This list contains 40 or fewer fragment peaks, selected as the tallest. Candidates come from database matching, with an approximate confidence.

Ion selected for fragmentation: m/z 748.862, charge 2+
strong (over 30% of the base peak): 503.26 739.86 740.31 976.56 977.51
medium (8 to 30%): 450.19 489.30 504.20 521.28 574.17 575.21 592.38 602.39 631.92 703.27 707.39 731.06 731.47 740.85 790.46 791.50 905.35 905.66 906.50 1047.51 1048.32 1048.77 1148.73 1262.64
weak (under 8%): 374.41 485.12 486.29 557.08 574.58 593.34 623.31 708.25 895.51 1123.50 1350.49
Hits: {"SFNTAADSTIDGAVK": "firm"}
Mods: none
Chemical formula: C63H101N17O25
Calculated monoisotopic mass: 1495.7155 Da
Bond coverage: 11 of 14
Source protein: Nop domain-containing protein (AB1Y20_007732, A0AB34IZR4)
Precursor neutral mass: 1495.709 Da
Order not fixed by the main ion series: S1-F2, G12-V14
Peak labels: 374.41 is y4 | 489.30 is y5 | 602.39 is y6 | 703.27 is y7 | 790.46 is y8 | 905.35 is y9 | 976.56 is y10 | 1047.51 is y11 | 1148.73 is y12 | 1262.64 is y13 | 631.92 is y13(2+) | 450.19 is b4 | 521.28 is b5 | 592.38 is b6 | 707.39 is b7 | 895.51 is b9 | 1123.50 is b11 | 1350.49 is b14 | 503.26 is b5-H2O | 574.17 is b6-H2O | 740.31 is precursor-H2O(2+) | 593.34 is b6 isotope | 708.25 is b7 isotope | 791.50 is y8 isotope | 977.51 is y10 isotope | 1048.32 is y11 isotope

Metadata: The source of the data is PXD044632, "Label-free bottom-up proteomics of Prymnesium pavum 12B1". Origin (species): Prymnesium parvum. The sample: strain: 12B1; material: lyophilized cell pellet; extract: tryptic peptides (urea/SDS lysate). The enzyme used for digestion was trypsin. How were the spectra acquired? On Orbitrap Fusion, using CID. Fragment masses are of low resolution, good to about 0.5 m/z.